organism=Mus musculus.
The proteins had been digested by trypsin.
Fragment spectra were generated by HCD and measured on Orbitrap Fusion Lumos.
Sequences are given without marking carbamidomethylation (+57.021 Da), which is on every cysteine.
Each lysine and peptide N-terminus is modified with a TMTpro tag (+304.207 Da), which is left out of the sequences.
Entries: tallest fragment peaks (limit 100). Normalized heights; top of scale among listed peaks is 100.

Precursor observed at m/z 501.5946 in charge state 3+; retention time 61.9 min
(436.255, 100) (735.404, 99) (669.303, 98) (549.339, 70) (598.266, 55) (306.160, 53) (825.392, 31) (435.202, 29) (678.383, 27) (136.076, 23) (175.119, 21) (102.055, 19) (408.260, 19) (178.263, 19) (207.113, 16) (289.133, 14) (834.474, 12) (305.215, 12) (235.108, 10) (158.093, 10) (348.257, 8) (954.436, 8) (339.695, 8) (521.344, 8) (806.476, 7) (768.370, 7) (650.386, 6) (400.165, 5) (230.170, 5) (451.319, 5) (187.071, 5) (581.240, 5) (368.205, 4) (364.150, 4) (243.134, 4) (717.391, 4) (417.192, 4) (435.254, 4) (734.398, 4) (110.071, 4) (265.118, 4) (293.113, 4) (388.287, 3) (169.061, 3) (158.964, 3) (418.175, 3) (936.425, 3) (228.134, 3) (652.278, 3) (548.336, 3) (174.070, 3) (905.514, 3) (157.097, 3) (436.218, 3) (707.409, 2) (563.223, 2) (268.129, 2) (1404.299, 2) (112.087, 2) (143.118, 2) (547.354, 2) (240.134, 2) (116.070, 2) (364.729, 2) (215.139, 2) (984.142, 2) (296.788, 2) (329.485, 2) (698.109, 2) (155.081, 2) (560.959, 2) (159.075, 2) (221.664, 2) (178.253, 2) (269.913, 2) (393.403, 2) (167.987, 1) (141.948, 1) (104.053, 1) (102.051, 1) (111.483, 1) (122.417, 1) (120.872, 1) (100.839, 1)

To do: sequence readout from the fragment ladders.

With m/z 501.5946 and charge 3+, the precursor has a neutral mass of 1501.762 Da.

y series | from C-terminus | start H2O + H+ (19.018):
y1 175.119: +156.101 = R
y2 306.160: +131.041 = M
y3 435.202: +129.042 = E
y4 598.266: +163.064 = Y
y5 669.303: +71.037 = A
y6 768.370: +99.067 = V
y7 825.392: +57.022 = G
y8 954.436: +129.044 = E
From the final y ion to the whole peptide (MH+): 548.33 = a gap, perhaps F + P, or L/I + M, after taking off the terminal +304.21

Reading the b ions from the N-terminus, with a proton (1.007) as the start:
b1 436.255: +435.248 = M with the terminal +304.21
b2 549.339: +113.084 = L/I
b3 678.383: +129.044 = E
b4 735.404: +57.021 = G
b5 834.474: +99.070 = V
b6 905.514: +71.040 = A

This spectrum was matched to MIEGVAYEMR, which has a computed mass of 1501.759 Da. The ladders do not distinguish L from I.

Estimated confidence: almost certain
Peak labels: 436.255 b1 | 735.404 b4 | 669.303 y5 | 549.339 b2 | 598.266 y4 | 306.160 y2 | 825.392 y7 | 435.202 y3 | 678.383 b3 | 136.076 immonium Y | 175.119 y1 | 102.055 immonium E | 408.260 a1 | 207.113 internal-AY-CO | 289.133 y2-NH3 | 834.474 b5 | 305.215 tag ion | 235.108 internal-AY | 158.093 y1-NH3 | 954.436 y8 | 521.344 a2 | 806.476 a5 | 768.370 y6 | 650.386 a3 | 187.071 internal-EG | 581.240 y4-NH3 | 364.150 internal-AYE | 243.134 internal-IE | 717.391 b4-H2O | 417.192 y3-H2O | 265.118 internal-YE-CO | 293.113 internal-YE | 169.061 internal-EG-H2O | 418.175 y3-NH3 | 936.425 y8-H2O | 228.134 internal-GVA | 652.278 y5-NH3 | 905.514 b6 | 157.097 internal-GV | 707.409 a4 | 112.087 immonium R-NH3 | 215.139 internal-IE-CO | 159.075 internal-EG-CO | 104.053 immonium M